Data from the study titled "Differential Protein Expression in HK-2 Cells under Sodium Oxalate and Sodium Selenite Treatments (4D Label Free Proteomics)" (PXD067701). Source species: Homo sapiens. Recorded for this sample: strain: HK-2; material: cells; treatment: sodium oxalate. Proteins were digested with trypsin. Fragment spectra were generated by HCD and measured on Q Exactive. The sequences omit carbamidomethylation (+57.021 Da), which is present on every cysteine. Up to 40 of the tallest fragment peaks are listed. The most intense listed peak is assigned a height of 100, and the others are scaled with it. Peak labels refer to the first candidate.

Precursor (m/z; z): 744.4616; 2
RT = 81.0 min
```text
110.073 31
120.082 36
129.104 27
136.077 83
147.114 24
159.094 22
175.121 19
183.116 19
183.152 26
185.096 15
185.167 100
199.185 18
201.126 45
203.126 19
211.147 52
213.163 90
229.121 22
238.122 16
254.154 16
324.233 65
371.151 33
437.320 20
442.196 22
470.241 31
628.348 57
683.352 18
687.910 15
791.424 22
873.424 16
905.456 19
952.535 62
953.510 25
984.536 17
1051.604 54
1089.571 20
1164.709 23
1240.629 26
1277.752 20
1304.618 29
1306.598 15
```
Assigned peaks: 147.114 -> y1 +K, 470.241 -> y4 +HAD, 952.535 -> y9, 1051.604 -> y10 +V, 687.910 -> y13++ +PLI, 211.147 -> b2 +LP, 324.233 -> b3 +L, 437.320 -> b4 +I, 129.104 -> y1-H2O, 183.152 -> a2, 110.073 -> immonium H
Rank 1: LPLIVGAQLIHADK
How sure: very high, 99%
Formula: C69H118N18O18
Mass error: +14.4 ppm
Explained intensity: 32%
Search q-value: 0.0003
Protein: Heterochromatin protein 1-binding protein 3 (HP1BP3, Q5SSJ5)
Protein positions: 16-29
Residues the ladder does not order: G6-I10, H11-D13